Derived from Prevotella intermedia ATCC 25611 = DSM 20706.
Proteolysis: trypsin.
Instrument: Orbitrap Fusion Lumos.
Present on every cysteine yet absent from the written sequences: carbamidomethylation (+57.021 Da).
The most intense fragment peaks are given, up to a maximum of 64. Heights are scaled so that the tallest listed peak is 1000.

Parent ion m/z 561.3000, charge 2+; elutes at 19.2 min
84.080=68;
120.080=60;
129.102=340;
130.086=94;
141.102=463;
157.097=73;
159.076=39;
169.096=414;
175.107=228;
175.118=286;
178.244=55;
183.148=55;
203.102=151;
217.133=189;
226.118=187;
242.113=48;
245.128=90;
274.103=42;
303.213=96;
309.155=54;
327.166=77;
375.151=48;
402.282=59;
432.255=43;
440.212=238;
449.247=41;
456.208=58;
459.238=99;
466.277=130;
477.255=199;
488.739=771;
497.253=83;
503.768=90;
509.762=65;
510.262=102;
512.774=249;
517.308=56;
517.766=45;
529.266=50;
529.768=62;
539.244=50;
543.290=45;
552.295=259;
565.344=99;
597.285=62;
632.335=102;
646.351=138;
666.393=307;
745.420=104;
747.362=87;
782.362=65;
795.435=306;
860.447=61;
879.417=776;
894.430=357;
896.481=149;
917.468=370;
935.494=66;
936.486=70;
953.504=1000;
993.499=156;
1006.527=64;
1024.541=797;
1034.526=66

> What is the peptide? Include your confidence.
* KVFDAEERK - 0.98

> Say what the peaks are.
488.739 = y8-17^2 | 894.430 = y7 | 129.102 = y1-18 | 552.295 = precursor-18^2 | 993.499 = y8 | 632.335 = y5 | 303.213 = y2 | 130.086 = y1-17 | 747.362 = y6 | 497.253 = y8^2 | 84.080 = immonium K-17 | 120.080 = immonium F | 543.290 = b5-18 | 432.255 = y3
Probably mixed in: PAGTETVYKR/2 at m/z 561.30, with 169.096 = b2 | 175.118 = y1 | 226.118 = b3 | 327.166 = b4 | 456.208 = b5 | 466.277 = y3 | 565.344 = y4 | 666.393 = y5 | 795.435 = y6 | 896.481 = y7 | 953.504 = y8 | 1024.541 = y9